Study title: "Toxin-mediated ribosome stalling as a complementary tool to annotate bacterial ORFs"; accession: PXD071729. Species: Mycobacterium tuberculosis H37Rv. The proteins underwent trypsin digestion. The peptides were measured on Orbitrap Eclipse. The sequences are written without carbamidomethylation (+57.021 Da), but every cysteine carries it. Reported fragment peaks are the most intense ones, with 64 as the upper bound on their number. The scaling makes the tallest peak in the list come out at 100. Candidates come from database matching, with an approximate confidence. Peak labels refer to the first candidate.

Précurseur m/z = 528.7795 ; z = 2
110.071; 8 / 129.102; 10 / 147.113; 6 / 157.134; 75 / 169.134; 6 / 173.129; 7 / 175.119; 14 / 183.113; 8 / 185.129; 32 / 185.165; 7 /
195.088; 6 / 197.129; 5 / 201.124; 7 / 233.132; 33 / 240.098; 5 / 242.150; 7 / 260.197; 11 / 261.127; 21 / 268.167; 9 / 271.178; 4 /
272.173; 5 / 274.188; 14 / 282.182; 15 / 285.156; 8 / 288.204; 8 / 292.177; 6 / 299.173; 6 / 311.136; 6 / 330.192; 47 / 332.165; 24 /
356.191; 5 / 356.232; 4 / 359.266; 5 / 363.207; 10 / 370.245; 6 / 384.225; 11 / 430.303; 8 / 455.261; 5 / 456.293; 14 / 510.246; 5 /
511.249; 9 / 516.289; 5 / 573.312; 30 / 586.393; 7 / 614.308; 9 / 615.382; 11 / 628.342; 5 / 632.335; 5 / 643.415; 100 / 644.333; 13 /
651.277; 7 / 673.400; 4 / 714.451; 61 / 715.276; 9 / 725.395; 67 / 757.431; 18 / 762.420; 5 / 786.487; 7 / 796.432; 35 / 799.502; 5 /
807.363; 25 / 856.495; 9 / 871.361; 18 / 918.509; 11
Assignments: y1 (175.119), b2-CH4SO (197.129), a2 (233.132), b2 (261.127), b3-CH4SO (268.167), y2 (272.173), internal IAP (282.182), b3 (332.165), y9^2 (455.261), y4 (456.293), y6 (628.342), y7 (725.395), y8 (796.432)
What it could be:
* M[Oxidation]IAPGDIAPR	99%
Mods: oxidation on M1
Elemental formula: C45H77N13O14S
Calculated monoisotopic mass: 1055.5434 Da
Error: +1.0 ppm
Intensity explained: 26%
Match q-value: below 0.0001
Source protein: Toxin Rv0299 (Rv0299, O07226)
Protein positions: 1-10